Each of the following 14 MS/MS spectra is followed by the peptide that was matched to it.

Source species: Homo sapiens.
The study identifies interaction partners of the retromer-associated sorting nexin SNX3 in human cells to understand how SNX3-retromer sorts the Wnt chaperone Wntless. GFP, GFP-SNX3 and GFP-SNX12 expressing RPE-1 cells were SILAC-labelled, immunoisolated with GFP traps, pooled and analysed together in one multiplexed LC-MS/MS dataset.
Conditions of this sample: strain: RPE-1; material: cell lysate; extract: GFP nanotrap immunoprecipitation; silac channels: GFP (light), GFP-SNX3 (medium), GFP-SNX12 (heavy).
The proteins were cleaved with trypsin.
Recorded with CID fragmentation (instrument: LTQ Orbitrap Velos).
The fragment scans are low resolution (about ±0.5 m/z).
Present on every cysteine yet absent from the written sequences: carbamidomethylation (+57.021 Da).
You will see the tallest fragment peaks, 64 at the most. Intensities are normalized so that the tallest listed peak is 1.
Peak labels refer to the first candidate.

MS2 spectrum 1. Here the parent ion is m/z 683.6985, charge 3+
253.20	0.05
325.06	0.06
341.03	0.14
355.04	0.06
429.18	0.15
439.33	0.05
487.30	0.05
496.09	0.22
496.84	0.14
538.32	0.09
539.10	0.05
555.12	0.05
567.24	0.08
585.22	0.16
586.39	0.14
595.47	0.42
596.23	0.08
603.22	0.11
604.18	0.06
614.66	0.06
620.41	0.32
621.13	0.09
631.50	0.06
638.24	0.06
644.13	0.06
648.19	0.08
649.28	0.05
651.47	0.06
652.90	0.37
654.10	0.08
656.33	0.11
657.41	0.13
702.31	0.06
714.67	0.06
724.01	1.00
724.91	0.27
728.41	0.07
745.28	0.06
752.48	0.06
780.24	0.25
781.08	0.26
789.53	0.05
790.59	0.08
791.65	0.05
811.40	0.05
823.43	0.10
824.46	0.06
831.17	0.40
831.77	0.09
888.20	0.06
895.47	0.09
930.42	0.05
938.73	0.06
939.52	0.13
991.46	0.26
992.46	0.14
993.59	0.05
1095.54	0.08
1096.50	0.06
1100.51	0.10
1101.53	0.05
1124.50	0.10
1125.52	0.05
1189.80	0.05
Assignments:
  439.33 y3
  538.32 y4
  651.47 y5
  752.48 y6
  823.43 y7
  991.46 y9
  1189.80 y11
  595.47 y11^2
  652.90 y12^2
  724.01 y14^2
  780.24 y15^2
  831.17 y16^2
  895.47 y17^2
  603.22 b6
  745.28 b8
  620.41 y18-H2O^3
  585.22 b6-H2O
  656.33 b7-H2O
  604.18 b6+i
  824.46 y7+i
  992.46 y9+i
Plausible peptides:
* ATSETLAADPTPAATIVHFK(+8)	0.99
Elemental formula: C85[13C]6H145N21[15N]2O30 | Precursor mass error: +3.3 ppm | Explained intensity: 53% | Cleavages seen: 12 of 19 | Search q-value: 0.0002 | Protein match: Tensin-1 (TNS1, Q9HBL0) | Observed mass: 2048.074 Da

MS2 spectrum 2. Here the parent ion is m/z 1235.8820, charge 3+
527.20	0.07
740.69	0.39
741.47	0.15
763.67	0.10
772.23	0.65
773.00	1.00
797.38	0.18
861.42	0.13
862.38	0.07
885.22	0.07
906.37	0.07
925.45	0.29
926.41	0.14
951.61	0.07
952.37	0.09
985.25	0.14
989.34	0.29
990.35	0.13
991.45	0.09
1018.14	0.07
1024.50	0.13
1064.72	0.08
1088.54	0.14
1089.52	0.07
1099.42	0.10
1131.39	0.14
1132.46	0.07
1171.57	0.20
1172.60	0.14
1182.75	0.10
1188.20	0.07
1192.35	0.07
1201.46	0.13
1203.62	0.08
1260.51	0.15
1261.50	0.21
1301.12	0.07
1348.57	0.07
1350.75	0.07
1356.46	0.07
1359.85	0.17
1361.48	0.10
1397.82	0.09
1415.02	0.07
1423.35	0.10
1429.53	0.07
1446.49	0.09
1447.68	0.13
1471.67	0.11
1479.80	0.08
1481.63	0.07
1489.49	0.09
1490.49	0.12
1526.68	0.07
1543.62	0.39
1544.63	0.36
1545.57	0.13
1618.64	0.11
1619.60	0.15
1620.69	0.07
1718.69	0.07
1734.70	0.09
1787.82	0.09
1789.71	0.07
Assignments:
  861.42 y7
  989.34 y8
  1088.54 y9
  1446.49 y12
  1543.62 y13
  772.23 y13^2
  1787.82 y15
  1131.39 b9
  1260.51 b10
  1361.48 b11
  1489.49 b12
  1618.64 b13
  1423.35 b24^2
  1429.53 y12-NH3
  1526.68 y13-NH3
  862.38 y7+i
  990.35 y8+i
  1089.52 y9+i
  1132.46 b9+i
  1544.63 y13+i
Plausible peptides:
* GGYYYYHNLETQEGGWDEPPNFVQNSM(ox)QLSR(+10)	0.90
Elemental formula: C158[13C]6H227N39[15N]4O54S | Precursor mass error: +2.7 ppm | Explained intensity: 36% | Cleavages seen: 11 of 30 | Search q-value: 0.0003 | Protein match: Ras GTPase-activating-like protein IQGAP1 (IQGAP1, P46940) | Observed mass: 3704.624 Da

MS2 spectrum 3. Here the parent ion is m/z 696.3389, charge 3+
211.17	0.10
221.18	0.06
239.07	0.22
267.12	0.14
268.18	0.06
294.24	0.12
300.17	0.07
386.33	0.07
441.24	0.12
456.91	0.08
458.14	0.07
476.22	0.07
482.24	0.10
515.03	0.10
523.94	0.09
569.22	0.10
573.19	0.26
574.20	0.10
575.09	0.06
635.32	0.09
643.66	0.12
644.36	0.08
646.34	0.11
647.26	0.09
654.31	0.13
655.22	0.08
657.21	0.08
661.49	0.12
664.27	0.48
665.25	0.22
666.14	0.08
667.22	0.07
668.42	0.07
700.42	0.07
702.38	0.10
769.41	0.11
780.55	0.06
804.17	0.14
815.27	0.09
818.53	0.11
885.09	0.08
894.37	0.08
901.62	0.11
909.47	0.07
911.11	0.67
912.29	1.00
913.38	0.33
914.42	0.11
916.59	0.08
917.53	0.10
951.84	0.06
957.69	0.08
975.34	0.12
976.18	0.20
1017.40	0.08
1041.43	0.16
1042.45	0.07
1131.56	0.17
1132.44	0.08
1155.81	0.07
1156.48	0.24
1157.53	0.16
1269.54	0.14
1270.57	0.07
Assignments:
  300.17 y2
  573.19 y5
  702.38 y6
  815.27 y7
  912.29 y8
  1041.43 y9
  1156.48 y10
  1269.54 y11
  635.32 y11^2
  911.11 y17^2
  975.34 y18^2
  267.12 b2
  482.24 b5
  569.22 b6
  818.53 b8
  523.94 b10^2
  951.84 b18^2
  664.27 b7-H2O
  239.07 a2
  654.31 a7
  894.37 b17^2 or y8-H2O
  574.20 y5+i
  665.25 b7-H2O+i
  913.38 y8+i
  1042.45 y9+i
  1157.53 y10+i
  1270.57 y11+i
Plausible peptides:
* HESGASIK(+8)IDEPLEGSEDR(+10)	0.99
Elemental formula: C73[13C]12H137N19[15N]6O35 | Precursor mass error: +0.7 ppm | Explained intensity: 61% | Cleavages seen: 13 of 18 | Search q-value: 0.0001 | Protein match: Heterogeneous nuclear ribonucleoprotein K (HNRNPK, P61978) | Observed mass: 2085.995 Da

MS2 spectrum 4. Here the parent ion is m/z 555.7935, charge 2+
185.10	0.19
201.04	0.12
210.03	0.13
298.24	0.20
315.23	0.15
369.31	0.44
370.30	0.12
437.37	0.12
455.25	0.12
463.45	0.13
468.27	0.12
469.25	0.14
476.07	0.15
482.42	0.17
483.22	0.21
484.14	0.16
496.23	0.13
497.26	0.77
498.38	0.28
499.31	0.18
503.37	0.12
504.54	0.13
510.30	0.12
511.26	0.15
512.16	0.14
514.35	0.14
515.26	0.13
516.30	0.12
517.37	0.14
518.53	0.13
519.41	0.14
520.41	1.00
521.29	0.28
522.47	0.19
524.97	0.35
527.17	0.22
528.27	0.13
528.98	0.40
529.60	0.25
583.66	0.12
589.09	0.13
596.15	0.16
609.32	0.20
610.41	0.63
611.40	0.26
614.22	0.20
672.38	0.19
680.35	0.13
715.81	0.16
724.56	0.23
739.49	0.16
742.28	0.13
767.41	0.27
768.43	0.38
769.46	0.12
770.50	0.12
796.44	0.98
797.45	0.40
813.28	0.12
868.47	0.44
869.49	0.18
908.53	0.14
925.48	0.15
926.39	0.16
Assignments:
  185.10 y1
  298.24 y2
  369.31 y3
  497.26 y4
  610.41 y5
  739.49 y6
  796.44 y7
  925.48 y8
  463.45 y8^2
  315.23 b4
  614.22 b7
  742.28 b8
  813.28 b9
  926.39 b10
  483.22 b6-H2O
  370.30 y3+i
  498.38 y4+i
  611.40 y5+i
  797.45 y7+i
Plausible peptides:
* GGAEGELQALR(+10)	0.99
Elemental formula: C39[13C]6H77N11[15N]4O17 | Precursor mass error: +1.8 ppm | Explained intensity: 39% | Cleavages seen: 8 of 10 | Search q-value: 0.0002 | Protein match: Plectin (PLEC, Q15149) | Observed mass: 1109.572 Da

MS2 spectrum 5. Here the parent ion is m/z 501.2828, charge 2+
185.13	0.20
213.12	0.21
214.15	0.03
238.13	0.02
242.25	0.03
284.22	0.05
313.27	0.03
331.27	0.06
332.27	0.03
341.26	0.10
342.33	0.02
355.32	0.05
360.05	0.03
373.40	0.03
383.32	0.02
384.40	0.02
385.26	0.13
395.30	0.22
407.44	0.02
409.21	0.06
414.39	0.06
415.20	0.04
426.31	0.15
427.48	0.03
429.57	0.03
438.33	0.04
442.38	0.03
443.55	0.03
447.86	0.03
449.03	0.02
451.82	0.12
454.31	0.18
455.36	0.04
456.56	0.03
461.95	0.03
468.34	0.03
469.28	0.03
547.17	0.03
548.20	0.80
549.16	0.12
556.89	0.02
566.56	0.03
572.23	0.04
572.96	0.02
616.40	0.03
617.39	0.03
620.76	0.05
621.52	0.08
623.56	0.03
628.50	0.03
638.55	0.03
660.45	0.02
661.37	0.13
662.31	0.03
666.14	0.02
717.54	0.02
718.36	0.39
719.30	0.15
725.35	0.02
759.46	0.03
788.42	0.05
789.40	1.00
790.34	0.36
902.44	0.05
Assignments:
  238.13 y2
  385.26 y3
  548.20 y4
  661.37 y5
  718.36 y6
  789.40 y7
  395.30 y7^2
  902.44 y8
  451.82 y8^2
  213.12 b2
  284.22 b3
  341.26 b4
  454.31 b5
  617.39 b6
  185.13 a2
  313.27 a4
  426.31 a5
  455.36 b5+i
  549.16 y4+i
  662.31 y5+i
  719.30 y6+i
  790.34 y7+i
Plausible peptides:
* VLAGLYM(ox)GR(+6)	0.99
Elemental formula: C38[13C]6H74N12O12S | Precursor mass error: +3.9 ppm | Explained intensity: 76% | Cleavages seen: 7 of 8 | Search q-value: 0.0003 | Protein match: Stalled ribosome sensor GCN1 (GCN1, Q92616) | Observed mass: 1000.551 Da

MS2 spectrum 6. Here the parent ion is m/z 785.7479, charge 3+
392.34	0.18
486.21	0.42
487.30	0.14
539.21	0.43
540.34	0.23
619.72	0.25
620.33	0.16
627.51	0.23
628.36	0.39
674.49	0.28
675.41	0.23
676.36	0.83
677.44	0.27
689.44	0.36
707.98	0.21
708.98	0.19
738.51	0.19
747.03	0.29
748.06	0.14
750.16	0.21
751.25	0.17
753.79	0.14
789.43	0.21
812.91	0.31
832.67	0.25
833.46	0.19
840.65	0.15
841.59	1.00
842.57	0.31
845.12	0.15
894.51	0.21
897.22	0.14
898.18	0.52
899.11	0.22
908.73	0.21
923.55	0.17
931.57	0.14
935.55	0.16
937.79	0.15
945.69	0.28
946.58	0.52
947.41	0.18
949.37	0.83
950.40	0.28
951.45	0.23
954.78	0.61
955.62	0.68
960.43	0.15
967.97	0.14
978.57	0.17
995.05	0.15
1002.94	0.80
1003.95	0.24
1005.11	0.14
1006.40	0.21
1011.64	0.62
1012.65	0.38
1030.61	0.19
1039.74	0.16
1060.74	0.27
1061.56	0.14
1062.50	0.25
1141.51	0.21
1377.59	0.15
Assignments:
  392.34 y3
  539.21 y4
  676.36 y5
  789.43 y6
  949.37 y7
  1062.50 y8
  1377.59 y11
  689.44 y11^2
  747.03 y12^2
  812.91 y13^2
  841.59 y14^2
  898.18 y15^2
  954.78 y16^2
  1011.64 y17^2
  707.98 y18^3
  674.49 b6
  978.57 b9
  840.65 b15^2
  1039.74 b18^2
  960.43 b9-H2O
  1030.61 b18-H2O^2
  677.44 y5+i
  950.40 y7+i
Plausible peptides:
* SFVLNLGK(+4)DSNNLCLHFNPR(+6)	0.99
Elemental formula: C97[13C]6H157[2H]4N31O30S | Precursor mass error: +0.8 ppm | Explained intensity: 46% | Cleavages seen: 15 of 19 | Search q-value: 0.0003 | Protein match: Galectin-1 (LGALS1, P09382) | Observed mass: 2354.222 Da

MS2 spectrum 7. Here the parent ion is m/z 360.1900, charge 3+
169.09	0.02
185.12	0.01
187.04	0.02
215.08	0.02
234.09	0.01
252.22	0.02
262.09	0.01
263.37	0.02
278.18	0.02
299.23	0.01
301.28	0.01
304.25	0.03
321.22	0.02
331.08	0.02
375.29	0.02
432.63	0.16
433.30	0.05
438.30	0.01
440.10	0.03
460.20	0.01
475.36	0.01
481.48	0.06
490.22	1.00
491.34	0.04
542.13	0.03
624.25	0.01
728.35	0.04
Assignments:
  542.13 y4
  728.35 y5
  432.63 y6^2
  490.22 y7^2
  215.08 b2
Plausible peptides:
* VDK(+8)WWGNR(+10)	0.99
Elemental formula: C37[13C]12H69N9[15N]6O12 | Precursor mass error: +0.6 ppm | Explained intensity: 73% | Cleavages seen: 4 of 7 | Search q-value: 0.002 | Protein match: Large ribosomal subunit protein uL6 (RPL9, P32969) | Observed mass: 1077.548 Da

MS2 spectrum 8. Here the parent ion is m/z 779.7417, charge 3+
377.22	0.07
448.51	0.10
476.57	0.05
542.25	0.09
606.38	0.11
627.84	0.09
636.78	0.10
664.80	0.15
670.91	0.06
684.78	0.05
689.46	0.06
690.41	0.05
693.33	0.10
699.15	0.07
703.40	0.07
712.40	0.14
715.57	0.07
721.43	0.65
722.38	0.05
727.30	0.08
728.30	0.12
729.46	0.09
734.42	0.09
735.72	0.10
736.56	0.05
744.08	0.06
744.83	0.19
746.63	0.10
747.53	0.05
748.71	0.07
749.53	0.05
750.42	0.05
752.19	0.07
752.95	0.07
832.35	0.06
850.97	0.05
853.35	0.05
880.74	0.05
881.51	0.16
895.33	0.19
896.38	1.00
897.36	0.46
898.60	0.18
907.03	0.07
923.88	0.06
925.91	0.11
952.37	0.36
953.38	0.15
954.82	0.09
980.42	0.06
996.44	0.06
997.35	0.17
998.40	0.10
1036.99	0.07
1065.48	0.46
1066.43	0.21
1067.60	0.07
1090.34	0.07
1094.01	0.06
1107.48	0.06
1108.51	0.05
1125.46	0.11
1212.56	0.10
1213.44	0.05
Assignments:
  542.25 y4
  728.30 y6
  896.38 y8
  997.35 y9
  1125.46 y10
  636.78 y11^2
  693.33 y12^2
  734.42 b6
  881.51 b7
  952.37 b8
  1065.48 b9
  1212.56 b10
  670.91 b11^2
  721.43 b12^2
  954.82 b17^2
  1094.01 b19^2
  980.42 y9-NH3
  1107.48 y10-H2O
  627.84 y11-H2O^2
  712.40 b12-H2O^2
  897.36 y8+i
  953.38 b8+i
  998.40 y9+i
  1066.43 b9+i
  1213.44 b10+i
Plausible peptides:
* LVTR(+6)EEFAIM(ox)QTPAGELYDK(+4)	0.99
Elemental formula: C97[13C]6H159[2H]4N25O34S | Precursor mass error: +2.8 ppm | Explained intensity: 62% | Cleavages seen: 11 of 19 | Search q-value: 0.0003 | Protein match: Stalled ribosome sensor GCN1 (GCN1, Q92616) | Observed mass: 2336.203 Da

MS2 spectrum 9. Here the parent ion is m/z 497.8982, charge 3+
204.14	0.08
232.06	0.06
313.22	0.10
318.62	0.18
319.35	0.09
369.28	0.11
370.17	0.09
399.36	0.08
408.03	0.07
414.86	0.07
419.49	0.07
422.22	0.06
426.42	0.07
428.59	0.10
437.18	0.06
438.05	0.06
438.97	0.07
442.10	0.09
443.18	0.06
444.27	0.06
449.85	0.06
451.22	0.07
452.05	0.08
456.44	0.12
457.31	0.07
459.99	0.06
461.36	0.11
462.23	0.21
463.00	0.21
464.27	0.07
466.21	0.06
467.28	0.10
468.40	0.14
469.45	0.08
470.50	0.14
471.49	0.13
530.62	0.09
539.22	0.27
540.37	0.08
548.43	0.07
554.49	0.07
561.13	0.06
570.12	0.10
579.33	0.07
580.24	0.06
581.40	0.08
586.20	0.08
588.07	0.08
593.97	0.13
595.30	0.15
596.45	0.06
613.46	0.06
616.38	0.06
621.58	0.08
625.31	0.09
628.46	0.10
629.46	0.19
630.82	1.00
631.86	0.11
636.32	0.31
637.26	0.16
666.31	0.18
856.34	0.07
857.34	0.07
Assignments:
  313.22 y2
  442.10 y3
  539.22 y4
  636.32 y5
  530.62 y8^2
  595.30 y9^2
  630.82 y10^2
  666.31 y11^2
  232.06 b2
  856.34 b7
  428.59 b7^2
  468.40 b8-H2O^2
  204.14 a2
  540.37 y4+i
  637.26 y5+i
Plausible peptides:
* CAAER(+10)EEPPEQR(+10)	0.99
Elemental formula: C46[13C]12H94N12[15N]8O23S | Precursor mass error: +2.7 ppm | Explained intensity: 40% | Cleavages seen: 8 of 11 | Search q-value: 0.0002 | Protein match: PITH domain-containing protein 1 (PITHD1, Q9GZP4) | Observed mass: 1490.673 Da

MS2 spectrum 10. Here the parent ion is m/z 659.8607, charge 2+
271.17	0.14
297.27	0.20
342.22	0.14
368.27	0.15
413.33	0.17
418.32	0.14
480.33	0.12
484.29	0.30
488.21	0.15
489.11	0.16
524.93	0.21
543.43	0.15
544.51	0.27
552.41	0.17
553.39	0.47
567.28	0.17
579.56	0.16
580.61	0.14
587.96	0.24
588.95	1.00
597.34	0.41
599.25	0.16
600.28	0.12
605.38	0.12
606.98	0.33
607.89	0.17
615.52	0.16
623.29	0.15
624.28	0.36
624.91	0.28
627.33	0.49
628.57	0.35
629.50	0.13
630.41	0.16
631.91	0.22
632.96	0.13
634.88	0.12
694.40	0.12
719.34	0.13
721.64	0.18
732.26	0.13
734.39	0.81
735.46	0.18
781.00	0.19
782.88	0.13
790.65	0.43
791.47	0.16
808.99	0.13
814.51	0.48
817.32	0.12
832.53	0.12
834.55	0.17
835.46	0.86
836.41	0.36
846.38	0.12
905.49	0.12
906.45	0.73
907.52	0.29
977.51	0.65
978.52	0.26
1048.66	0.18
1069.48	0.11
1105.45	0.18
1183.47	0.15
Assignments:
  597.34 y5
  734.39 y6
  835.46 y7
  906.45 y8
  977.51 y9
  1048.66 y10
  524.93 y10^2
  1105.45 y11
  553.39 y11^2
  588.95 y12^2
  624.28 y13^2
  271.17 b4
  342.22 b5
  413.33 b6
  567.28 b8-H2O
  694.40 a9
  418.32 y7^2 or b10^2
  484.29 y4 or b7
  735.46 y6+i
  836.41 y7+i
  907.52 y8+i
  978.52 y9+i
Plausible peptides:
* AAAGAAATHLEVAR(+10)	0.99
Elemental formula: C49[13C]6H93N15[15N]4O18 | Precursor mass error: +3.0 ppm | Explained intensity: 51% | Cleavages seen: 9 of 13 | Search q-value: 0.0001 | Protein match: GPI-anchor transamidase component PIGS (PIGS, Q96S52) | Observed mass: 1317.707 Da

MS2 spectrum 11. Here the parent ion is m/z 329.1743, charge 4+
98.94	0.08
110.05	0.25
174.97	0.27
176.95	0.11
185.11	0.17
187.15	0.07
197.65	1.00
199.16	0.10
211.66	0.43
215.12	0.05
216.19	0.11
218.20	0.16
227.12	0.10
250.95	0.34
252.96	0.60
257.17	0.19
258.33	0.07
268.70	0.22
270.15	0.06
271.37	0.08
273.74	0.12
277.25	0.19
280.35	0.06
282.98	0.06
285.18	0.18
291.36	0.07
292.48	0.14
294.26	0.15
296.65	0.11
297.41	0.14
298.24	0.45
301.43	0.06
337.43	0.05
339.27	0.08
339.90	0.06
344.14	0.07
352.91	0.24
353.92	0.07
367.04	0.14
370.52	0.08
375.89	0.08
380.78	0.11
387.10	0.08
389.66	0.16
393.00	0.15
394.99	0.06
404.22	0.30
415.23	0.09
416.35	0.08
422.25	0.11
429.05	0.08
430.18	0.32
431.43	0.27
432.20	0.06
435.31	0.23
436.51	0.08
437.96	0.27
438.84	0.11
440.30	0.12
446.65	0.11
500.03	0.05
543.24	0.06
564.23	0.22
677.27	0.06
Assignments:
  185.11 y1
  298.24 y2
  435.31 y3
  218.20 y3^2
  564.23 y4
  339.27 y5^2
  389.66 y6^2
  285.18 b2
  422.25 b3
  211.66 b3^2
  268.70 b4^2
  375.89 b6^2
  250.95 b6^3
  440.30 b7^2
  404.22 b3-H2O
  257.17 a2
  436.51 y3+i
Plausible peptides:
* HFHNTLEHLR(+10)	0.99
Elemental formula: C52[13C]6H86N16[15N]4O15 | Precursor mass error: +1.3 ppm | Explained intensity: 34% | Cleavages seen: 8 of 9 | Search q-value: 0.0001 | Protein match: Vacuolar protein sorting-associated protein 35 (VPS35, Q96QK1) | Observed mass: 1312.668 Da

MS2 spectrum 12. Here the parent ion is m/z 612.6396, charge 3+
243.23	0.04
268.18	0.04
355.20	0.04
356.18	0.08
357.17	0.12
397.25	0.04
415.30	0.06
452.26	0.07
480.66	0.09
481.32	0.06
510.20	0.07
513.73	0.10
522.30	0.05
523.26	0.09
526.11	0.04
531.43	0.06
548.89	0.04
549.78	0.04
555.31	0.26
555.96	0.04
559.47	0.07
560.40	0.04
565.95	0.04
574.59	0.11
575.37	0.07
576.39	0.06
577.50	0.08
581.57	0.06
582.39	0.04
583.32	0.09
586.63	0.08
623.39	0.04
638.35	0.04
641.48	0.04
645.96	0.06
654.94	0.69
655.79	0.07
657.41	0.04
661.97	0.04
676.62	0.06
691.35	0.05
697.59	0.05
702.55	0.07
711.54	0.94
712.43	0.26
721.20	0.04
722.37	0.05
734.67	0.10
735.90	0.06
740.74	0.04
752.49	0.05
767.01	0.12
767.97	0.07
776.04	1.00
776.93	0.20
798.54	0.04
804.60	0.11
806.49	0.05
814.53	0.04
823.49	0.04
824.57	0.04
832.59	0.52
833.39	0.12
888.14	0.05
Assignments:
  452.26 y4
  523.26 y5
  638.35 y6
  752.49 y7
  480.66 y9^2
  574.59 y11^2
  654.94 y12^2
  711.54 y13^2
  776.04 y14^2
  832.59 y15^2
  555.31 y15^3
  415.30 b4
  767.01 y14-H2O^2
  268.18 b3-H2O
  397.25 b4-H2O
Plausible peptides:
* ATIELCSTHANDASALR(+6)	0.99
Elemental formula: C68[13C]6H124N24O28S | Precursor mass error: +1.7 ppm | Explained intensity: 56% | Cleavages seen: 10 of 16 | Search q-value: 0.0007 | Protein match: Exportin-2 (CSE1L, P55060) | Observed mass: 1834.897 Da

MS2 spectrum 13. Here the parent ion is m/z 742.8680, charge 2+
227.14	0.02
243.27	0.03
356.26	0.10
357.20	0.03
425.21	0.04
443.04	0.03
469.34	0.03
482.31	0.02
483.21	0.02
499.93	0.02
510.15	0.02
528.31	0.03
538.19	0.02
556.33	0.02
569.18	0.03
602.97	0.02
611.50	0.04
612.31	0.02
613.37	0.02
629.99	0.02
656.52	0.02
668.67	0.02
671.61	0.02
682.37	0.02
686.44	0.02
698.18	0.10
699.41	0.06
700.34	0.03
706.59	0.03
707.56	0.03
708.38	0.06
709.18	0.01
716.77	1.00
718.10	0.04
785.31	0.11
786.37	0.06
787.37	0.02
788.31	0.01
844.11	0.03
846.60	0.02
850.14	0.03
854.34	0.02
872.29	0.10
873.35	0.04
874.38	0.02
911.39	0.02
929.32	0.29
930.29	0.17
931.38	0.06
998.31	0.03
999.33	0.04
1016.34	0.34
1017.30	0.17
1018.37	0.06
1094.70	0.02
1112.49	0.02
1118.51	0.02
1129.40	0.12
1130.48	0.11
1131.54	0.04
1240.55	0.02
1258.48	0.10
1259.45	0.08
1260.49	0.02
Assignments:
  482.31 y4
  698.18 y6
  785.31 y7
  872.29 y8
  929.32 y9
  1016.34 y10
  1129.40 y11
  1258.48 y12
  686.44 y13^2
  227.14 b2
  356.26 b3
  469.34 b4
  556.33 b5
  700.34 b7
  874.38 b9
  1118.51 b11
  998.31 y10-H2O
  999.33 y10-NH3
  1112.49 y11-NH3
  538.19 b5-H2O
  682.37 b7-H2O
  528.31 a5
  357.20 b3+i
  786.37 y7+i
  873.35 y8+i
  930.29 y9+i
  1017.30 y10+i
  1259.45 y12+i
Plausible peptides:
* ILELSGSSSEDSEK(+4)	0.99
Elemental formula: C60H97[2H]4N15O28 | Precursor mass error: +1.5 ppm | Explained intensity: 51% | Cleavages seen: 11 of 13 | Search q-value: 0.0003 | Protein match: DNA-dependent protein kinase catalytic subunit (PRKDC, P78527) | Observed mass: 1483.721 Da

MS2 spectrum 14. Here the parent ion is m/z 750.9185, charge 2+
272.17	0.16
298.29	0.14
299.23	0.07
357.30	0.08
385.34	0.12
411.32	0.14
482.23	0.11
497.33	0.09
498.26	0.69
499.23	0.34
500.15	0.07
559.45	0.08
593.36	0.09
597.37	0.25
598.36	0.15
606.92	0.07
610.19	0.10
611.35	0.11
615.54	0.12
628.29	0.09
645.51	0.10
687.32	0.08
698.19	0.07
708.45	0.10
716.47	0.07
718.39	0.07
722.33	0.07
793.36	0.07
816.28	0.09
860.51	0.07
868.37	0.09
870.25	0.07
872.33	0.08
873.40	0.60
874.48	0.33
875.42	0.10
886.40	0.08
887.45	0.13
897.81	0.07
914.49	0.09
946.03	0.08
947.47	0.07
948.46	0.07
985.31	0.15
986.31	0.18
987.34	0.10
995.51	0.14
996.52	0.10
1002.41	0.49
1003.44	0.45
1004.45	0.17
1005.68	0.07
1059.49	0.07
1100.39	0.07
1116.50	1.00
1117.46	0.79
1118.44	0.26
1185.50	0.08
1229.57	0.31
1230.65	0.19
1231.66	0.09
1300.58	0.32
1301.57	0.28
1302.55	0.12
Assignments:
  298.29 y2
  411.32 y3
  498.26 y4
  597.37 y5
  873.40 y7
  1002.41 y8
  1116.50 y9
  1229.57 y10
  615.54 y10^2
  1300.58 y11
  272.17 b3
  628.29 b6
  482.23 b5-NH3
  610.19 b6-H2O
  886.40 b8-H2O
  887.45 b8-NH3
  1185.50 b11-H2O
  874.48 y7+i
  1117.46 y9+i
  1230.65 y10+i
  1301.57 y11+i
Plausible peptides:
* SLAINEEFVSIFK(+4)	0.99
Elemental formula: C70H105[2H]4N15O21 | Precursor mass error: +3.4 ppm | Explained intensity: 57% | Cleavages seen: 9 of 12 | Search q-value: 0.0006 | Protein match: Conserved oligomeric Golgi complex subunit 6 (COG6, Q9Y2V7) | Observed mass: 1499.822 Da